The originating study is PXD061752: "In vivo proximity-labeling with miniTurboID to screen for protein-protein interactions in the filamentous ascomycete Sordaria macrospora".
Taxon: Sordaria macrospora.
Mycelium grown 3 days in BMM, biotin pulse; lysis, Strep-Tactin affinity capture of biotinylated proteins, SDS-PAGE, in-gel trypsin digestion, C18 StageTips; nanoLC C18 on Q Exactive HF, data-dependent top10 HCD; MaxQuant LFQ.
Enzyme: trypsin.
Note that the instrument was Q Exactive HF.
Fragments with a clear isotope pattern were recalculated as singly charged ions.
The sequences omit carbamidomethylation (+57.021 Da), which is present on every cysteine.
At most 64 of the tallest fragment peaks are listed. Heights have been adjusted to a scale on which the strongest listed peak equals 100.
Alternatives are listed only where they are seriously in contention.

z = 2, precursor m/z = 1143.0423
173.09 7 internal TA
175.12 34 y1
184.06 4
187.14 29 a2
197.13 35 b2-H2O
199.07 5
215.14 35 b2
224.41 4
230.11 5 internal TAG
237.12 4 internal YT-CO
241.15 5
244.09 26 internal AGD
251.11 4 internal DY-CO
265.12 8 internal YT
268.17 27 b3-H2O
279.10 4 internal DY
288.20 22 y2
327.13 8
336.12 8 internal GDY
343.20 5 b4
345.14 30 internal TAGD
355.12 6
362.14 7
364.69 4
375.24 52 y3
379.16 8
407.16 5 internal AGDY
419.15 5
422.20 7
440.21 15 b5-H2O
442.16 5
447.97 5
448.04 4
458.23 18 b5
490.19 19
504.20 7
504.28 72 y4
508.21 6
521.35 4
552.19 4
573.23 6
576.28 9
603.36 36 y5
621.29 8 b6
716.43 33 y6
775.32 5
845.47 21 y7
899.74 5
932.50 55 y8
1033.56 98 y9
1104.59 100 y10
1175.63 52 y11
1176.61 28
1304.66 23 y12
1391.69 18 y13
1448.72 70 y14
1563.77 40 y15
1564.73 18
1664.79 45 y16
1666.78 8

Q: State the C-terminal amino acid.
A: That is arginine (R).

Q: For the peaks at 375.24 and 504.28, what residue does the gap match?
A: A difference of 129.04 is observed; it matches glutamate (E), residue mass 129.04.

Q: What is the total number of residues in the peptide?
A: Residue count: 22.

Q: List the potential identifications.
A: LTAGDYTDGSEAATSELVESLR
Confidence in the match: 0.99

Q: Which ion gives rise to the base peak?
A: It is y10 at m/z 1104.59: the last 10 residues (ATSELVESLR), charge 1+.

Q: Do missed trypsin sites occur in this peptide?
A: The peptide contains none.

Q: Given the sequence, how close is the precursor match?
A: Theoretical m/z = 1143.0426, thus error = -0.3 ppm.

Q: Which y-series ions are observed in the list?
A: y1, y2, y3, y4, y5, y6, y7, y8, y9, y10, y11, y12, y13, y14, y15 and y16.